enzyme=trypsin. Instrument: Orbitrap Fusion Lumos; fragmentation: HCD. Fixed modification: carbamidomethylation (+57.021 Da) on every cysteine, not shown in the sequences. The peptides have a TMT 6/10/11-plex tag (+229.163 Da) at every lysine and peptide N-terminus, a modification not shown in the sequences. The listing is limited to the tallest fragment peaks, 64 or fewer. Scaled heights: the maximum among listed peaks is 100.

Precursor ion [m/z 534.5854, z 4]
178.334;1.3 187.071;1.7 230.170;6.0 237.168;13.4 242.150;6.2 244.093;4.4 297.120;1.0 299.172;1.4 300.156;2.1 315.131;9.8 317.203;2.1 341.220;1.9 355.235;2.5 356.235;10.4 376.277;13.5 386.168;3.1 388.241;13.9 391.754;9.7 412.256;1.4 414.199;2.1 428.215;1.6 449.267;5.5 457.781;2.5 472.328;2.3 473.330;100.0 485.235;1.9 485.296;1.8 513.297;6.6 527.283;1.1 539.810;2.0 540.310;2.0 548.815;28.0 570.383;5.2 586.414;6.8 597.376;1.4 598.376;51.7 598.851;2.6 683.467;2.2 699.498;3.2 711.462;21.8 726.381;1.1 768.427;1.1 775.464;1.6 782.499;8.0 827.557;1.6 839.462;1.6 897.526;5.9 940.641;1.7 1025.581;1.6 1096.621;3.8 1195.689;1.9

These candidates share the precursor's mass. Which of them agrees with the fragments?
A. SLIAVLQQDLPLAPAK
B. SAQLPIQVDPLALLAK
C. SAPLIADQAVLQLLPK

Pick C, SAPLIADQAVLQLLPK. Looking at matched b and y ions, we get 2 for A, 3 for B and 17 for C.

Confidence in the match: 0.99
Marked peaks: 376.277 is y1; 473.330 is y2; 237.168 is y2++; 586.414 is y3; 699.498 is y4; 827.557 is y5; 940.641 is y6; 317.203 is b1; 388.241 is b2; 485.296 is b3; 598.376 is b4; 711.462 is b5; 782.499 is b6; 897.526 is b7; 1025.581 is b8; 1096.621 is b9; 1195.689 is b10; 570.383 is a4; 683.467 is a5; 187.071 is internal AD; 242.150 is internal LQ; 244.093 is internal DQ; 299.172 is internal QAV; 300.156 is internal IAD; 315.131 is internal ADQ; 341.220 is internal VLQ; 355.235 is internal LQL; 386.168 is internal ADQA; 412.256 is internal QAVL; 414.199 is internal DQAV; 428.215 is internal IADQ; 230.170 is cleaved tag